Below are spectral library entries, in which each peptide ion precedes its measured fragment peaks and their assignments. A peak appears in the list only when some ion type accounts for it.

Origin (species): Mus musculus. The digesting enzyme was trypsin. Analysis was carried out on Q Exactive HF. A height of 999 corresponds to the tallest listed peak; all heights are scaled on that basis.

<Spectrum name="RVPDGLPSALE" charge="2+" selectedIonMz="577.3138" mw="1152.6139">
<masses>84.045 86.097 102.055 130.050 148.060 157.133 167.081 185.093 185.129 238.118 256.128 261.144 468.254 516.265 525.277 610.367 638.361 804.440 822.445 865.491 893.489</masses>
<heights>139 840 28 92 331 88 251 63 52 203 149 185 221 39 208 399 999 193 158 534 295</heights>
<label>"immonium E-H2O" "immonium L/I" "immonium E" "y1-H2O" "y1" "int. AL-CO" "int. PS-H2O" "int. PS" "int. AL" "int. PSA-H2O" "int. PSA" "y2" "b4" "y5" "b5" "a6" "b6" "b8-H2O" "b8" "a9" "b9"</label>
</Spectrum>
Confidence: high, 99%